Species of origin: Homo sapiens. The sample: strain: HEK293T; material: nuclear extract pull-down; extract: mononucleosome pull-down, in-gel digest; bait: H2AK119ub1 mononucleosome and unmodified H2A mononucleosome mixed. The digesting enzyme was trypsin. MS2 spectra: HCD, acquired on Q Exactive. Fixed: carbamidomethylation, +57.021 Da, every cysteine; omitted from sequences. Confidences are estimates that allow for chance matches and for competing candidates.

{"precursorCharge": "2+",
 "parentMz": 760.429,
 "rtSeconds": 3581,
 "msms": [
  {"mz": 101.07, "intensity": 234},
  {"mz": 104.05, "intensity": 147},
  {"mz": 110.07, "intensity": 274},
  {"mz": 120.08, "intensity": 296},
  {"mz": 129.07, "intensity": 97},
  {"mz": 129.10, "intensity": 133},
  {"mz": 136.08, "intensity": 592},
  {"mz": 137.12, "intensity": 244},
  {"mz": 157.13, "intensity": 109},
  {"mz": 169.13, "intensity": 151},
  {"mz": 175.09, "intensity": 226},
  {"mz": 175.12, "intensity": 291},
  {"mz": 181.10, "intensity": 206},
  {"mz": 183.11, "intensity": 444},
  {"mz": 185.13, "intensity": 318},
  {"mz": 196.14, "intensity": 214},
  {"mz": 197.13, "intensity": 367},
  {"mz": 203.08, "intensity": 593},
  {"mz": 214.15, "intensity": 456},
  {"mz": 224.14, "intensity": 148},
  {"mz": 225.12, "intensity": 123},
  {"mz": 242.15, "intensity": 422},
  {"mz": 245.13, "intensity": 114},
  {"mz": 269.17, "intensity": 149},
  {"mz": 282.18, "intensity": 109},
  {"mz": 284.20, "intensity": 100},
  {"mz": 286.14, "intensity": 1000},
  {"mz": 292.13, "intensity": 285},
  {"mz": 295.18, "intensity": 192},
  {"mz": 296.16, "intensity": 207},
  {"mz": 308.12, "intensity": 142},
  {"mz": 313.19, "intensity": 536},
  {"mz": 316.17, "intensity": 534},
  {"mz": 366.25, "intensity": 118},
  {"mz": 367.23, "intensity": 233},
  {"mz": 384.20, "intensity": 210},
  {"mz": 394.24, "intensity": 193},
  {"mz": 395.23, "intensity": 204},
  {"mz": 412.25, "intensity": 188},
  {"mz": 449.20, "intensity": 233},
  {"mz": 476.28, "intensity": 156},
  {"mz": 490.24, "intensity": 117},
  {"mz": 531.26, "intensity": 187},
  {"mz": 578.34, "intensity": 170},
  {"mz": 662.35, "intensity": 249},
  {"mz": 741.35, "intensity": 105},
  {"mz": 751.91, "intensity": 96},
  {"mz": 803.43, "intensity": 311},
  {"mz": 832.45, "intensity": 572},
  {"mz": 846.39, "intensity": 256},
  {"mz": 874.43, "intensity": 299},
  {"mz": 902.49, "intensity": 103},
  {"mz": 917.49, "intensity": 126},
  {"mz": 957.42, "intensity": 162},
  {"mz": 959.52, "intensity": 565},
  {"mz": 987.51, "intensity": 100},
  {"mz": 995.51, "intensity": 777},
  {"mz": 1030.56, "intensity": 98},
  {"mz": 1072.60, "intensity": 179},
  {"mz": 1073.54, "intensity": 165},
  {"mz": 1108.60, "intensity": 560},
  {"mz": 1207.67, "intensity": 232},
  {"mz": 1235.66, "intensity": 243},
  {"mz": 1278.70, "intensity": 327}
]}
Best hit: QLAVIYGIGETTVR
How sure: confident, 99%
Mods: none; Intensity explained: 40%; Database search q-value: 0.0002; From protein: Jerky protein homolog-like (JRKL, Q9Y4A0); Protein positions: 30-43; Measured neutral mass: 1518.843 Da; Residues the ladder does not order: Q1-L2, G7-I8, G9-E10, T11-V13
Fragment annotation: 995.51 (y9), 136.08 (Y immonium), 832.45 (y8), 1108.60 (y10), 313.19 (b3), 214.15 (a2), 242.15 (b2), 1278.70 (y12), 175.12 (y1), 662.35 (y6), 101.07 (a1), 1207.67 (y11), 296.16 (b3-17), 395.23 (b4-17), 394.24 (b4-18), 295.18 (b3-18), 412.25 (b4), 476.28 (y4), 224.14 (b2-18), 225.12 (b2-17), 284.20 (internal LAV), 751.91 (precursor-17^2)